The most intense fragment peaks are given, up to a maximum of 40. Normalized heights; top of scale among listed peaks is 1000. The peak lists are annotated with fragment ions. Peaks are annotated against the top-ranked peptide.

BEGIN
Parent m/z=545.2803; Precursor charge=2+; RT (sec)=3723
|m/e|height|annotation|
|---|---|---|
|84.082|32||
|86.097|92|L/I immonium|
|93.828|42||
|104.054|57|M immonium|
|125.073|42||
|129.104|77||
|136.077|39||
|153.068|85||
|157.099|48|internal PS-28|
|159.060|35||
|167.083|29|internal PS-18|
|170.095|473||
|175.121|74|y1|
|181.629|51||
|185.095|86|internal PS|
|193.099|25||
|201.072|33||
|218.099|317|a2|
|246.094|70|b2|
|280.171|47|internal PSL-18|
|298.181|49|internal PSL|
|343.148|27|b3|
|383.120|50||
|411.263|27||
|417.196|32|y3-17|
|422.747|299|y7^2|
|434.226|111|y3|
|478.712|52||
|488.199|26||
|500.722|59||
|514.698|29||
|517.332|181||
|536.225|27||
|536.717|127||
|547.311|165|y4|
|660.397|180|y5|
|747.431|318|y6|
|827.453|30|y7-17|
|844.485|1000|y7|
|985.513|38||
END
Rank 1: NMPSLIMQR - 0.99
Monoisotopic mass: 1088.5471 Da
Precursor error: -0.9 ppm
Backbone bonds with an ion: 6 of 8
Neutral mass: 1088.546 Da
Order not shown by the fragments: N1-M2, M7-Q8

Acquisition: The sample derives from Arabidopsis thaliana. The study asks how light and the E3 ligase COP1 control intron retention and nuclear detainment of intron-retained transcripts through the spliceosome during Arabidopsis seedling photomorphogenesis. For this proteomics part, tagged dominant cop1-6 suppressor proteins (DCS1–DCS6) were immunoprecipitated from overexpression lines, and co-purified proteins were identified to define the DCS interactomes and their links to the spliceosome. Sample conditions: genotype: DCS3 overexpression (HA tag); treatment: immunoprecipitation bait DCS3 (HA tag). The proteins underwent trypsin digestion. Precursors were fragmented using HCD; instrument: Orbitrap Fusion.